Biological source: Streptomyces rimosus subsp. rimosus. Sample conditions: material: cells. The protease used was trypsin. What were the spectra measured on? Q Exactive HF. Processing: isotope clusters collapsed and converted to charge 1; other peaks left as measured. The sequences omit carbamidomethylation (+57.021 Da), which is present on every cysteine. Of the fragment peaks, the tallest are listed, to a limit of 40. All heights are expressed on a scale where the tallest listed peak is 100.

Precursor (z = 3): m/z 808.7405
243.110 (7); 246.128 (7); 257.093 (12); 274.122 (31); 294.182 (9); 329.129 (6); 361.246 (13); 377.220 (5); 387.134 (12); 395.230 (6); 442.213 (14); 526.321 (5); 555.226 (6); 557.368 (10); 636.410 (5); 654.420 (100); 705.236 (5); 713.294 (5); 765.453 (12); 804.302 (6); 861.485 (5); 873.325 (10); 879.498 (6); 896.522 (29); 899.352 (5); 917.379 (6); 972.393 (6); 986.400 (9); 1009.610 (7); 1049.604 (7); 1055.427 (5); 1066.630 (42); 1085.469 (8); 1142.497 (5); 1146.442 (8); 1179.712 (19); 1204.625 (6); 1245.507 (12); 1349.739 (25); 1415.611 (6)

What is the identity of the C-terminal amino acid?
K, that is, lysine.

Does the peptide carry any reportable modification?
Nope.

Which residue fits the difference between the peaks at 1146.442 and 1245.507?
The interval measures 99.065 and matches valine (V), residue mass 99.068.

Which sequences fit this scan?
LCPAPCESACVLGINQPPVTIK 99%

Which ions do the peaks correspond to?
internal-NQ	243.110
a2	246.128
b2	274.122
internal-PPV	294.182
internal-CPA	329.129
y3	361.246
internal-PCE	387.134
internal-PPVT	395.230
b4	442.213
internal-PAPCE	555.226
y5	557.368
y6-H2O	636.410
y6	654.420
internal-PCESAC	705.236
y7-NH3	765.453
y8-NH3	879.498
y8	896.522
b9	986.400
y9	1009.610
y10-NH3	1049.604
y10	1066.630
b10	1146.442
y11	1179.712
b11	1245.507
b13	1415.611

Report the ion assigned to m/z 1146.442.
Identity of m/z 1146.442: b10 - the first 10 residues (LCPAPCESAC), charge 1+.

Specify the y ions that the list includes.
y3, y5, y6, y8, y9, y10 and y11.

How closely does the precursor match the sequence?
m/z calculated: 808.7410. Resulting error: -0.6 ppm.

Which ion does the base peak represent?
m/z 654.420 is due to y6, that is, the last 6 residues (PPVTIK), charge 1+.